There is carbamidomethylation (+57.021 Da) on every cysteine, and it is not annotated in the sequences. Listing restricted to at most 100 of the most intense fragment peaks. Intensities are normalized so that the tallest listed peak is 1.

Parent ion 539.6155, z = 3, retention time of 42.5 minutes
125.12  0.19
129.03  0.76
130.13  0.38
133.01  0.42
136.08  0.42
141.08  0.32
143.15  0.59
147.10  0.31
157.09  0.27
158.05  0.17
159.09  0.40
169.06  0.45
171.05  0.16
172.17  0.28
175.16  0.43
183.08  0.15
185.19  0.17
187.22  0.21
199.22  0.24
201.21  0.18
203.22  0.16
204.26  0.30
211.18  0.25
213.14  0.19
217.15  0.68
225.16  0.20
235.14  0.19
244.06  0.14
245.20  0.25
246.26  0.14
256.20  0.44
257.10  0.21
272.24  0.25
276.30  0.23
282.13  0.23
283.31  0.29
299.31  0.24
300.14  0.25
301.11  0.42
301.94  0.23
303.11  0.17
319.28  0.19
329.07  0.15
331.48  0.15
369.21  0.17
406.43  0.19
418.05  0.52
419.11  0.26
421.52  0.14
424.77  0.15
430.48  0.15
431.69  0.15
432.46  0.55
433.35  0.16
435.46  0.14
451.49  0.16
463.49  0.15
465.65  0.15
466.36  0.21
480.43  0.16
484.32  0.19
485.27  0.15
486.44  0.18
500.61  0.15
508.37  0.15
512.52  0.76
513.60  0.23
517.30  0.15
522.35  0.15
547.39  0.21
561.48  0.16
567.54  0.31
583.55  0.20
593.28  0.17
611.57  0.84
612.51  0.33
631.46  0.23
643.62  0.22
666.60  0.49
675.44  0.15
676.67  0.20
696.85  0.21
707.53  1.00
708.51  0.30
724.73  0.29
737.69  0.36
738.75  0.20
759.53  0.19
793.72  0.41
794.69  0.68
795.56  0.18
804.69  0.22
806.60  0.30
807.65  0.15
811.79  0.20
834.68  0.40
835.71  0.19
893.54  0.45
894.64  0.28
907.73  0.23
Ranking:
- RLLEVLSVCDCPR, probability 0.99
Modified residues: only the fixed ones
Precursor mass error: +4.5 ppm
Matched intensity: 25%
Backbone bonds with an ion: 9 of 12
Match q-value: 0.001
Observed mass: 1615.825 Da
Residues the ladder does not order: R1-E4
Fragment ions: y(1) 175.16, y(2) 272.24, b(7)++ 406.43, y(3) 432.46, y(3) M+1 433.35, b(4) 512.52, b(4) M+1 513.60, y(4) 547.39, b(5) 611.57, b(5) M+1 612.51, y(5) 707.53, y(5) M+1 708.51, b(6) 724.73, y(6) 806.60, y(6) M+1 807.65, b(7) 811.79, y(7) 893.54, y(7) M+1 894.64

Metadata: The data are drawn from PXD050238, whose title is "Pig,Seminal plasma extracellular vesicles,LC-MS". The biological source of the sample is Sus scrofa domesticus. Extracellular vesicles isolated from seminal plasma by differential ultracentrifugation and 0.22 µm filtration; lysed in 8 M urea, reduced, alkylated, trypsin-digested by FASP; C18 nano-LC with 12-step separation on Orbitrap Fusion, data-dependent MS/MS. Sample details: strain: Yorkshire; material: seminal plasma extracellular vesicles; extract: ultracentrifugation-isolated vesicles, urea lysis, FASP trypsin digest. Enzyme used for proteolysis: trypsin. Instrument: Orbitrap Fusion (fragmentation by HCD). The fragment scans are low resolution (about ±0.5 m/z).